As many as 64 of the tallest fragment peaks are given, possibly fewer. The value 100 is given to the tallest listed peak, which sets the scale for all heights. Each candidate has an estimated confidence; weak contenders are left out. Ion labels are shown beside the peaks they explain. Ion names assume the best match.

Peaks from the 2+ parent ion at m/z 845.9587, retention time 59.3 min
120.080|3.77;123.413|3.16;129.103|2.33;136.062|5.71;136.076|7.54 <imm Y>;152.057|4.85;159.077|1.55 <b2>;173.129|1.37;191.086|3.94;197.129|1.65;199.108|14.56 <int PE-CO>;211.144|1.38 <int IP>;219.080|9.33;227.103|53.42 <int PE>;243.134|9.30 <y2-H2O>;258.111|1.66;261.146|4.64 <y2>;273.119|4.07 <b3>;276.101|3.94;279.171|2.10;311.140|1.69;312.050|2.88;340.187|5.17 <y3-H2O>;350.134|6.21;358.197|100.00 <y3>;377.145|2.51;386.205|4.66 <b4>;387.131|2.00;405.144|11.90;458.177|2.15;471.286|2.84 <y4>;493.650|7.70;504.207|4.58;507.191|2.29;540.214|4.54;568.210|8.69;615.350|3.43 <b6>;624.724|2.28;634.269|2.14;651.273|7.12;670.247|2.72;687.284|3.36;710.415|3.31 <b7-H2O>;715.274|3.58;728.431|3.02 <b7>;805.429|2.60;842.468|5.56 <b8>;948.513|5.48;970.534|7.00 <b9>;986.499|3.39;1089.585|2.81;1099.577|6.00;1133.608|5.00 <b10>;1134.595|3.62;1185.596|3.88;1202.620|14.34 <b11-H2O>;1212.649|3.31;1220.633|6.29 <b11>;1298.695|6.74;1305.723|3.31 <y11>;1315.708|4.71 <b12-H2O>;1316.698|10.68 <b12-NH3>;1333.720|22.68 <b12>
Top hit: SANLKTLNQYSIPEI
Chance of being right: 99%
Modifications: none
Calculated mass: 1689.8938 Da
Intensity explained: 65%
Bond coverage: 11 of 14
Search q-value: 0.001
Protein match: Carbohydrate sulfotransferase 11 (CHST11, Q9NPF2)
Residues: 158-172
Organism: Homo sapiens
Observed mass: 1689.903 Da
Order not shown by the fragments: S1-A2, K5-T6, E14-I15

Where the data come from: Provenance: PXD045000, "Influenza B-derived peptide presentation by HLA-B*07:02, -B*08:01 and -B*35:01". Sample origin: Homo sapiens. Cryomilled cell lysis, HLA-I immunoaffinity purification with W6/32, acid elution, RP-HPLC fractionation pooled into 9 pools, iRT peptides spiked; DDA LC-MS/MS on Q Exactive Plus. Sample conditions: strain: C1R.B*35:01; material: B-lymphoblastoid cells; genotype: transfected with HLA-B*35:01; treatment: uninfected; extract: HLA class I peptides immunopurified with W6/32 antibody; fraction: pool 6. Protease treatment was omitted before the peptides were measured.